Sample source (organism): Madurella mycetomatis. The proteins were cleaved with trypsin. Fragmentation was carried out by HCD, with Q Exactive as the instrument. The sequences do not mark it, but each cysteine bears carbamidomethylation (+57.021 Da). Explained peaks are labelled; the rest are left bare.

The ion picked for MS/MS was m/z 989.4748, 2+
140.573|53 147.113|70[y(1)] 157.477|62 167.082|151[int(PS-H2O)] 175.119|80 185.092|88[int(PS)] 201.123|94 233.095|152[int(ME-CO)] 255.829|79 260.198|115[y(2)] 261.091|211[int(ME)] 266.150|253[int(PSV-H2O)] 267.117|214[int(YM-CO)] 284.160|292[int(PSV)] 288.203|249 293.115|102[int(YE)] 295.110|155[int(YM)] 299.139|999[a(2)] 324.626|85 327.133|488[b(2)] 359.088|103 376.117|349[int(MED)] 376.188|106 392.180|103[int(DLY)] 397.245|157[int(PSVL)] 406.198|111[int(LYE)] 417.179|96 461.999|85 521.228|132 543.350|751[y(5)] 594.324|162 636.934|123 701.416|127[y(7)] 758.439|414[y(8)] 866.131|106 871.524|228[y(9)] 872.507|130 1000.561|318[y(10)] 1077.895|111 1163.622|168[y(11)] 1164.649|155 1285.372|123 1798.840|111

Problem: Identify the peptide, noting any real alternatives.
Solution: YYMEDLYEIGGTPSVLK (almost certain, 99%)

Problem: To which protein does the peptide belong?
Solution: dihydroxy-acid dehydratase (MMYC01_200388, A0A175WHF6), residues 309 to 325.

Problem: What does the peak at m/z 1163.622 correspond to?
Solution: m/z 1163.622 is labelled y(11), which refers to the last 11 residues (YEIGGTPSVLK), charge 1+.